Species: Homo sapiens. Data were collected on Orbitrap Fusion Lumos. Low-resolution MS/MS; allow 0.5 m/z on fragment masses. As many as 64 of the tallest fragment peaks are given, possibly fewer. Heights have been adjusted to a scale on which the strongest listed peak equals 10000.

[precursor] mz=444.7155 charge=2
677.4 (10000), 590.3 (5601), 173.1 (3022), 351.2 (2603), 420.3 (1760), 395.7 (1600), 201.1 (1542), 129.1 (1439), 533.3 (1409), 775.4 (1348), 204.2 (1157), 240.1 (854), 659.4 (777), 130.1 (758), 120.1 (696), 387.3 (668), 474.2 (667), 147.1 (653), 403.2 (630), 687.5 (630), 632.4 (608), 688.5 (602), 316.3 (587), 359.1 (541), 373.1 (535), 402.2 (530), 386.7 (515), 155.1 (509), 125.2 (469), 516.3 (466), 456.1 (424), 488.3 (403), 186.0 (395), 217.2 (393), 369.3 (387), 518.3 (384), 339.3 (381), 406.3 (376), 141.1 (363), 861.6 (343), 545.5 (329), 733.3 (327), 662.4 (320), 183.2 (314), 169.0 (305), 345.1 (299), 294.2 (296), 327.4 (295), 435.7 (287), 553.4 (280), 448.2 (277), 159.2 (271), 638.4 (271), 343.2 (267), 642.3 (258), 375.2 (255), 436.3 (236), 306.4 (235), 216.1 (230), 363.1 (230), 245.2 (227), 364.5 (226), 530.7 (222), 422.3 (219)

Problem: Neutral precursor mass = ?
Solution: By the relation M = (m/z − 1.00728) × 2, M is 887.416 Da.

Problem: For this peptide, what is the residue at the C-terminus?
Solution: Lysine, written K.

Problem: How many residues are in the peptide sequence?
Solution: Its length is 8 residues.

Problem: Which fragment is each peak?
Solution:
| m/z | ion |
|---|---|
| 120.1 | imm F |
| 129.1 | y1-H2O |
| 141.1 | b2-H2O |
| 147.1 | y1 |
| 159.2 | b2 |
| 216.1 | y2-H3PO4 |
| 240.1 | b3-H2O |
| 395.7 | prec-H3PO4²⁺ |
| 420.3 | y4-H3PO4 |
| 533.3 | y5-H3PO4 |
| 632.4 | y6-H3PO4 |
| 733.3 | y7-H3PO4 |

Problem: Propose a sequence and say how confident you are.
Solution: GTVLFGS(ph)K, probability 98%

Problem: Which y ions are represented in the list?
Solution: y1.

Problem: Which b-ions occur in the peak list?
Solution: b2.

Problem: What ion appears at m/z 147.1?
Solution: m/z 147.1 is identified as y1, representing the last residue (K), charge 1+.